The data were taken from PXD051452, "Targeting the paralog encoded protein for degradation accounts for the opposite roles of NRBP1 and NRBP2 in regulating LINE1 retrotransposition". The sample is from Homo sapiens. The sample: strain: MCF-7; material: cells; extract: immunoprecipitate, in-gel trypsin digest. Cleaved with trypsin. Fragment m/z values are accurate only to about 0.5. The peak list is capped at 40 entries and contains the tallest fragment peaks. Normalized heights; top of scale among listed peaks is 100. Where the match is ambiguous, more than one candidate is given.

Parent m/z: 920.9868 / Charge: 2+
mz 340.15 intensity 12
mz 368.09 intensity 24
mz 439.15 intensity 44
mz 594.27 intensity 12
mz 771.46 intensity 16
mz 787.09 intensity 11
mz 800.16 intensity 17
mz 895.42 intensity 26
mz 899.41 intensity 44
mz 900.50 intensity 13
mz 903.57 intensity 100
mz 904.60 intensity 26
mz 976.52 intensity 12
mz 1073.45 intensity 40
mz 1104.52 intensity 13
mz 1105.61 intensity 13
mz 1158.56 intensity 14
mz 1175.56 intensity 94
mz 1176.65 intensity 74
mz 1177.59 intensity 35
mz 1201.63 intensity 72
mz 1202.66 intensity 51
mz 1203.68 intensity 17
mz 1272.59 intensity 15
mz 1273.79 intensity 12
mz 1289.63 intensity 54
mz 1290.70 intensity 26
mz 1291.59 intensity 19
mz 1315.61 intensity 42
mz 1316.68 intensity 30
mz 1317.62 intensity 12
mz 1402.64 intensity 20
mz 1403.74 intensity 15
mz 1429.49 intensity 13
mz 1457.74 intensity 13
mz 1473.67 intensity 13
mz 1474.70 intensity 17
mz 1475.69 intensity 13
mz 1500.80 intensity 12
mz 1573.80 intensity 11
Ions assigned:
340.15 → a3
368.09 → b3
439.15 → b4
787.09 → y14(2+)
1158.56 → y10-17
1175.56 → y10
1176.65 → y10 iso1
1272.59 → y11-17
1289.63 → y11
1290.70 → y11 iso1
1402.64 → y12
1403.74 → y12 iso1
1473.67 → y13
Candidate peptides: {"[Delta:H(2)C(2)]-NQVALNPQNTVFDAKR": "35%"}